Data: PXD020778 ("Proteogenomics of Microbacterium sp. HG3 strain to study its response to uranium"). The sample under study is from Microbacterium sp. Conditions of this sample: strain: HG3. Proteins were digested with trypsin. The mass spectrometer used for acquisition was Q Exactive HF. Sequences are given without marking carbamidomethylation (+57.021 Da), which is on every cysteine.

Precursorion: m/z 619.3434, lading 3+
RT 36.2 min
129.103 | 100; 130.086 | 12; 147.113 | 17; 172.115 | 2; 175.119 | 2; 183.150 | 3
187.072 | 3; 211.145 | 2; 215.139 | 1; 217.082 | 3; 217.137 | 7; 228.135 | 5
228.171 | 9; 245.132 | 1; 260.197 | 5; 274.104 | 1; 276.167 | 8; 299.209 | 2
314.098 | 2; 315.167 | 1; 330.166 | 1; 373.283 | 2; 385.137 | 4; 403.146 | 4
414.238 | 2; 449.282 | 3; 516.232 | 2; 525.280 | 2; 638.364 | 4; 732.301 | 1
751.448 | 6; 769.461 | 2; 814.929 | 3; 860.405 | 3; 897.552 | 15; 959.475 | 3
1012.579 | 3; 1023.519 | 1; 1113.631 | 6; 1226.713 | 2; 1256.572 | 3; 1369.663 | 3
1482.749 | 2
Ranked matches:
#1 VKADSEITDPARAELLK: 99%
PTMs: none
Mass error: +1.8 ppm
Intensity explained: 76%
Backbone bonds with an ion: 10 of 16
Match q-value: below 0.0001
Observed mass: 1855.008 Da
Peak identities: 129.10 [y1-H2O]; 130.09 [y1-NH3]; 147.11 [y1]; 211.15 [b2-NH3]; 228.17 [b2]; 260.20 [y2]; 274.10 [ADS internal]; 299.21 [b3]; 315.17 [KAD internal]; 330.17 [SEI internal]; 373.28 [y3]; 403.15 [ADSE internal]; 414.24 [b4]; 449.28 [y8++]; 525.28 [PARAE internal]; 638.36 [PARAEL internal]; 814.93 [y15++]; 897.55 [y8]; 959.48 [b9]; 1012.58 [y9]; 1113.63 [y10]; 1226.71 [y11]